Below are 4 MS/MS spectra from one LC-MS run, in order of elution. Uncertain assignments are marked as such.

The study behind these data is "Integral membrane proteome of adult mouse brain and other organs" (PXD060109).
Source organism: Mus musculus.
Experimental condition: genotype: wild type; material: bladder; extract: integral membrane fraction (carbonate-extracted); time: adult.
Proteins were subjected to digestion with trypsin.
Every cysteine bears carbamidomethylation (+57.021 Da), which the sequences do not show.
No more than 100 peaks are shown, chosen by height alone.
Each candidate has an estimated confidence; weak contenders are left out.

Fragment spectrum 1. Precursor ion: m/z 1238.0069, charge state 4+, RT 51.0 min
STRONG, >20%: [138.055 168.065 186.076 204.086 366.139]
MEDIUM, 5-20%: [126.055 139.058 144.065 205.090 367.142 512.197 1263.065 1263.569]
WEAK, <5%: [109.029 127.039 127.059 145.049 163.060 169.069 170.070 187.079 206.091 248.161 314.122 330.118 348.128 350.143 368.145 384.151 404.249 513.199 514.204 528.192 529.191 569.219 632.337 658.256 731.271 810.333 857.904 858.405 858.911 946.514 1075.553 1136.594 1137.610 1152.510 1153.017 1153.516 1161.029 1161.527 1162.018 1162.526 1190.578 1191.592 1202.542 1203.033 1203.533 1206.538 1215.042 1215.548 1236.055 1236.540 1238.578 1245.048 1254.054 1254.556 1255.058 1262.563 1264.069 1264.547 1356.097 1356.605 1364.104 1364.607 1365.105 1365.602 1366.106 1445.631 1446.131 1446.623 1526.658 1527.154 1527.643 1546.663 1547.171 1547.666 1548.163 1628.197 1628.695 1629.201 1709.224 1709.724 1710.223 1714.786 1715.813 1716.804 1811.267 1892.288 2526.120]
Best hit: not identified

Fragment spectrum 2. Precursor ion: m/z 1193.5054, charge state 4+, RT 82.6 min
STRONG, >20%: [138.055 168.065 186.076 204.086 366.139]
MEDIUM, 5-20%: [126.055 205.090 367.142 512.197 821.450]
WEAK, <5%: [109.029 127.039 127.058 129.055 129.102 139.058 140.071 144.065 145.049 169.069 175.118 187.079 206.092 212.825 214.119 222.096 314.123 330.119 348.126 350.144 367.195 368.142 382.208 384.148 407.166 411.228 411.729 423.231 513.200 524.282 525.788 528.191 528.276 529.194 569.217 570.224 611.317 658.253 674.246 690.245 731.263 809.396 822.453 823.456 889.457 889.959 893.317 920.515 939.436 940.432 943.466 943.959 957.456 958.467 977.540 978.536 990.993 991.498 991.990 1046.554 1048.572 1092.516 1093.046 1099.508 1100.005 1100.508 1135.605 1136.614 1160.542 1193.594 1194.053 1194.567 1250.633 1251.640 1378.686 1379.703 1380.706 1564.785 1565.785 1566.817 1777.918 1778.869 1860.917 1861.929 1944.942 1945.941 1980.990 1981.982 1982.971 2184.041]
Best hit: NVSVQDSAGVPLSTTFR plus an N-glycan near 2993 Da; its composition is open
Confidence in the match: 90%
Peak labels: [(611.32, "y5"), (821.45, "y7"), (977.54, "y9"), (1135.61, "y11"), (957.46, "b10"), (138.06, "HexNAc fragment"), (144.07, "HexNAc fragment"), (168.07, "HexNAc-2H2O"), (186.08, "HexNAc-H2O"), (204.09, "HexNAc"), (366.14, "HexHexNAc"), (512.20, "HexHexNAcFuc"), (528.19, "Hex2HexNAc"), (990.99, "Y1^2"), (1777.92, "Y0"), (1980.99, "Y1"), (139.06, "HexNAc fragment isotope"), (169.07, "HexNAc-2H2O isotope"), (187.08, "HexNAc-H2O isotope"), (205.09, "HexNAc isotope"), (206.09, "HexNAc 2nd isotope"), (367.14, "HexHexNAc isotope"), (368.14, "HexHexNAc 2nd isotope"), (513.20, "HexHexNAcFuc isotope"), (529.19, "Hex2HexNAc isotope"), (822.45, "y7 isotope"), (823.46, "y7 2nd isotope"), (958.47, "b10 isotope"), (978.54, "y9 isotope"), (991.50, "Y1^2 isotope"), (1136.61, "y11 isotope"), (1981.98, "Y1 isotope"), (1982.97, "Y1 2nd isotope")]

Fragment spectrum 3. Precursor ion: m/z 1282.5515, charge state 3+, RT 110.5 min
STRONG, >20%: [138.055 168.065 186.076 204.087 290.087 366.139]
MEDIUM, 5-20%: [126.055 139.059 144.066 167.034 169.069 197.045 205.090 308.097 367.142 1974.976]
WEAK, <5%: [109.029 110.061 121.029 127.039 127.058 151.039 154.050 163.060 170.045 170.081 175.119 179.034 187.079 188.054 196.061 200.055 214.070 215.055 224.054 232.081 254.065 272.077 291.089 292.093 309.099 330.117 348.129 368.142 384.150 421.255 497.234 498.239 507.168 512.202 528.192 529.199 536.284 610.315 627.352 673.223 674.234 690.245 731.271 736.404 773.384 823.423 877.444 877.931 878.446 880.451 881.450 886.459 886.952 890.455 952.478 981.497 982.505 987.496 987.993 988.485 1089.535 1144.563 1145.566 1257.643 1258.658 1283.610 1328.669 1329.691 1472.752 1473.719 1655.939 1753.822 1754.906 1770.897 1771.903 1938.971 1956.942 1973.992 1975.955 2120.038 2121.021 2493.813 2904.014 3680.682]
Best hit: ALNGSALYTGSSLDFVR with an N-glycan of about 2075 Da, composition not settled
Confidence in the match: 90%
Peak labels: [(175.12, "y1"), (421.26, "y3"), (880.45, "y8"), (981.50, "y9"), (1144.56, "y10"), (1257.64, "y11"), (138.06, "HexNAc fragment"), (144.07, "HexNAc fragment"), (168.07, "HexNAc-2H2O"), (186.08, "HexNAc-H2O"), (204.09, "HexNAc"), (290.09, "NeuGc-H2O"), (308.10, "NeuGc"), (366.14, "HexHexNAc"), (528.19, "Hex2HexNAc"), (987.50, "Y1^2"), (1770.90, "Y0"), (1973.99, "Y1"), (139.06, "HexNAc fragment isotope"), (169.07, "HexNAc-2H2O isotope"), (187.08, "HexNAc-H2O isotope"), (205.09, "HexNAc isotope"), (291.09, "NeuGc-H2O isotope"), (292.09, "NeuGc-H2O 2nd isotope"), (309.10, "NeuGc isotope"), (367.14, "HexHexNAc isotope"), (368.14, "HexHexNAc 2nd isotope"), (529.20, "Hex2HexNAc isotope"), (881.45, "y8 isotope"), (982.51, "y9 isotope"), (987.99, "Y1^2 isotope"), (1145.57, "y10 isotope"), (1771.90, "Y0 isotope")]

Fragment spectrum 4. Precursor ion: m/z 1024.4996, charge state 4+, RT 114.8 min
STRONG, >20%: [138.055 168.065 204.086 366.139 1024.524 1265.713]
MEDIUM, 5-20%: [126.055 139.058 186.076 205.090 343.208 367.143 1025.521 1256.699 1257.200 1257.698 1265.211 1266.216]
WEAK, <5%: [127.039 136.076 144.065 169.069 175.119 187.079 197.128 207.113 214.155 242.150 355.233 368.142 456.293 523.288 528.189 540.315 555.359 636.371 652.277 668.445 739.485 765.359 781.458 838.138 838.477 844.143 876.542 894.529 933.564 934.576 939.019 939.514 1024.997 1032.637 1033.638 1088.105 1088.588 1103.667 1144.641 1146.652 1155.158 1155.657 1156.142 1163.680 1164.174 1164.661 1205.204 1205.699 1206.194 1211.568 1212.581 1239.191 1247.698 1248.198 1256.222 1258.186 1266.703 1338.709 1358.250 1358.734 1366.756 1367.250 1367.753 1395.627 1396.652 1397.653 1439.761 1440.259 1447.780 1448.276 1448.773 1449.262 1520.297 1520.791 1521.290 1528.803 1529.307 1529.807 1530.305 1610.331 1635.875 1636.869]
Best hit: QLINALQINNTAVGHALVLPAR, glycosylated (about 1769 Da of glycan, composition uncertain)
Confidence in the match: 90%
Peak labels: [(175.12, "y1"), (343.21, "y3"), (456.29, "y4"), (555.36, "y5"), (668.45, "y6"), (739.49, "y7"), (876.54, "y8"), (933.56, "y9"), (1032.64, "y10"), (1103.67, "y11"), (242.15, "b2"), (355.23, "b3"), (540.32, "b5"), (523.29, "b5-NH3"), (214.16, "a2"), (138.06, "HexNAc fragment"), (144.07, "HexNAc fragment"), (168.07, "HexNAc-2H2O"), (186.08, "HexNAc-H2O"), (204.09, "HexNAc"), (366.14, "HexHexNAc"), (528.19, "Hex2HexNAc"), (1163.68, "Y0^2"), (1265.21, "Y1^2"), (1366.76, "Y2^2"), (1447.78, "Y3^2"), (1528.80, "Y4^2"), (139.06, "HexNAc fragment isotope"), (169.07, "HexNAc-2H2O isotope"), (187.08, "HexNAc-H2O isotope"), (205.09, "HexNAc isotope"), (367.14, "HexHexNAc isotope"), (1033.64, "y10 isotope"), (1164.17, "Y0^2 isotope"), (1265.71, "Y1^2 isotope"), (1266.22, "Y1^2 2nd isotope"), (1367.25, "Y2^2 isotope"), (1367.75, "Y2^2 2nd isotope"), (1448.28, "Y3^2 isotope"), (1448.77, "Y3^2 2nd isotope"), (1449.26, "Y3^2 3rd isotope"), (1529.31, "Y4^2 isotope"), (1529.81, "Y4^2 2nd isotope"), (1530.31, "Y4^2 3rd isotope")]